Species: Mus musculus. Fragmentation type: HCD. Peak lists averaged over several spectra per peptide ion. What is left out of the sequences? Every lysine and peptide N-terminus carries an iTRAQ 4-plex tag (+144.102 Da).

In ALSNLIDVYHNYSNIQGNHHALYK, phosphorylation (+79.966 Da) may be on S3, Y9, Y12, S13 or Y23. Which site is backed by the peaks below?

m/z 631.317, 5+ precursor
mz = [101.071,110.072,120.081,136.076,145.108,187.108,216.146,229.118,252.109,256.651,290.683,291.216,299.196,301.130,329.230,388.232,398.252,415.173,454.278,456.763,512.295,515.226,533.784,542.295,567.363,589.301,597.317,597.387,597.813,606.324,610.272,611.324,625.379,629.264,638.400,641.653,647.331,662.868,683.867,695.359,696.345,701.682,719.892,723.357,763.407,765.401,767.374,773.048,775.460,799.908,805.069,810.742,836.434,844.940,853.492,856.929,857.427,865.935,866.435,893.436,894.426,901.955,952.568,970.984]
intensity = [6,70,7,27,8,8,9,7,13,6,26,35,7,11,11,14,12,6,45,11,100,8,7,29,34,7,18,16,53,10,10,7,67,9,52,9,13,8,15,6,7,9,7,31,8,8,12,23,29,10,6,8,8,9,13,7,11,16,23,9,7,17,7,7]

S3 fits b4+ at 610.272, b5+ at 723.357 and y18+++ at 773.048; the alternative, Y9, fails to. With the modification on S3 there is a fit to b5+ at 723.357, y18+++ at 773.048 and y14++ at 901.955; with it on Y12 there is not. What is seen for b5+ at 723.357, y18+++ at 773.048 and y14++ at 901.955 fits S3 and does not fit S13. The site of modification is S3; the peptide is ALS(+79.97)NLIDVYHNYSNIQGNHHALYK.

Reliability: 0.99
Labelled peaks: [(512.295, "b4-H3PO4+"), (110.072, "immonium H"), (625.379, "b5-H3PO4+"), (597.813, "y9-NH3++"), (638.400, "y4+"), (454.278, "y2+"), (291.216, "y1+"), (567.363, "y3+"), (723.357, "b5+"), (542.295, "y8++"), (775.460, "y5+"), (136.076, "immonium Y"), (773.048, "y18+++"), (866.435, "b14-H3PO4++ M+1"), (901.955, "y14++"), (865.935, "b14-H3PO4++"), (683.867, "b11-H3PO4++"), (388.232, "y5++"), (853.492, "b7-H3PO4+"), (647.331, "y15+++"), (252.109, "HN internal"), (398.252, "b3-H3PO4+"), (329.230, "b2+"), (301.130, "YH internal"), (456.763, "y6++"), (606.324, "y9++"), (610.272, "b4+"), (216.146, "b1+"), (893.436, "y14-NH3++"), (701.682, "y16+++"), (844.940, "y13++"), (145.108, "intact tag"), (515.226, "DVYH internal"), (765.401, "b12-H3PO4++"), (763.407, "y12++"), (836.434, "b6+"), (810.742, "y19+++"), (662.868, "y10++"), (533.784, "y8-NH3++"), (719.892, "y11++"), (229.118, "ID internal"), (952.568, "b8-H3PO4+"), (101.071, "immonium Q"), (695.359, "a5+"), (415.173, "YHN internal")]